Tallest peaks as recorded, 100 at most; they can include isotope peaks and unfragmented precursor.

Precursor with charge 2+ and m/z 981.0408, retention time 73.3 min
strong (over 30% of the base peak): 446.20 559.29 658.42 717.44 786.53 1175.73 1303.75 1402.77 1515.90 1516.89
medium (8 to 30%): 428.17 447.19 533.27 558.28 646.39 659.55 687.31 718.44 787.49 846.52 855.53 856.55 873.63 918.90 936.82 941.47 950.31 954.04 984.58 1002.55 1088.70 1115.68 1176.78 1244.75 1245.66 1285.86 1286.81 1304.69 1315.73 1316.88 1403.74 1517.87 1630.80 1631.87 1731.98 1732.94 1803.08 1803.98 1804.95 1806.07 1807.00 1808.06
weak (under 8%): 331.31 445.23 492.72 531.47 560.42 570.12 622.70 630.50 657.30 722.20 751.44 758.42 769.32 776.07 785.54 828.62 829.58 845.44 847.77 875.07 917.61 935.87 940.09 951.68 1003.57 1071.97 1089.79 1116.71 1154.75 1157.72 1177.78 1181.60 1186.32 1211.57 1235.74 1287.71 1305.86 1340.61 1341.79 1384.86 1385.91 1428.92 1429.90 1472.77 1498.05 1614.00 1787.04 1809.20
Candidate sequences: {"[TMT6plex]-TDIVQSELEALSTIGR": 0.99}
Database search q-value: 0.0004
Fragment assignments: {"331.31": "b1", "446.20": "b2 or y4", "531.47": "a3", "533.27": "y5", "559.29": "b3", "560.42": "b3 isotope", "630.50": "a4", "646.39": "y6", "658.42": "b4", "659.55": "b4 isotope", "717.44": "y7", "718.44": "y7 isotope", "786.53": "b5", "787.49": "b5 isotope", "828.62": "y8-H2O", "845.44": "a6", "846.52": "y8", "855.53": "b6-H2O", "873.63": "b6", "984.58": "b7-H2O", "1002.55": "b7", "1003.57": "b7 isotope", "1088.70": "y10", "1089.79": "y10 isotope", "1115.68": "b8", "1116.71": "b8 isotope", "1157.72": "y11-H2O", "1175.73": "y11", "1176.78": "y11 isotope", "1244.75": "b9", "1245.66": "b9 isotope", "1303.75": "y12", "1304.69": "y12 isotope", "1315.73": "b10", "1316.88": "b10 isotope", "1384.86": "y13-H2O", "1402.77": "y13", "1403.74": "y13 isotope", "1428.92": "b11", "1429.90": "b11 isotope", "1515.90": "y14", "1516.89": "y14 isotope", "1630.80": "y15", "1631.87": "y15 isotope", "1787.04": "b15"}

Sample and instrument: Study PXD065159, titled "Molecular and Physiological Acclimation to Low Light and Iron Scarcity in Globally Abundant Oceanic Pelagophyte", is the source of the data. Organism(s): Pelagomonas calceolata. The digest was prepared with trypsin. Instrument: LTQ Orbitrap Velos (fragmentation by CID). Fragments were measured at unit resolution, so match them within 0.5 m/z.